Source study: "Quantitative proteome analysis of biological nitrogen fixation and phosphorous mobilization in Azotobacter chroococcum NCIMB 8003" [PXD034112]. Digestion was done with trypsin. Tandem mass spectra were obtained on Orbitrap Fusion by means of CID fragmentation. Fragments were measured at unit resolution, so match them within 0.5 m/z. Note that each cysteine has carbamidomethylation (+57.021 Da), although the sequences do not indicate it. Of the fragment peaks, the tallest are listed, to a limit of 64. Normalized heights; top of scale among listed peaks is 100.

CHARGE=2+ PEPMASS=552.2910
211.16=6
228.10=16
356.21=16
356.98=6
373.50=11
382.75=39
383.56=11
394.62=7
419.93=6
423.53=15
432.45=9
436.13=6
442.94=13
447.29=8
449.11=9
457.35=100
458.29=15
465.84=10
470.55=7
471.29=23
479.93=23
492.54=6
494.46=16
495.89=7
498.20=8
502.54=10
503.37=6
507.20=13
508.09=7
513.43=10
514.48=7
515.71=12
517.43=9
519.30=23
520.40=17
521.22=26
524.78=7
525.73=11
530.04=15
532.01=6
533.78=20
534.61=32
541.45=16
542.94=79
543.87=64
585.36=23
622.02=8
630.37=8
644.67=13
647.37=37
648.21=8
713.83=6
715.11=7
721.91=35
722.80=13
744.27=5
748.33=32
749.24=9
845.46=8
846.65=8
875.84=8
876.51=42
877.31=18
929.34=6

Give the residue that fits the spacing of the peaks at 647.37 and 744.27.
A difference of 96.90 is observed; it matches proline (P), residue mass 97.05.

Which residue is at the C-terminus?
Arginine [R].

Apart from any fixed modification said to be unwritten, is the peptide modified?
No.

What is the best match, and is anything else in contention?
VQQYQPGQR
Reliability: 99%

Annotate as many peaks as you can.
211.16  b2-NH3
228.10  b2
356.21  b3
457.35  y4
458.29  y4 M+1
519.30  b4
542.94  parent-H2O++
585.36  y5
630.37  b5-NH3
647.37  b5
648.21  b5 M+1
744.27  b6
748.33  y6
749.24  y6 M+1
876.51  y7
877.31  y7 M+1
929.34  b8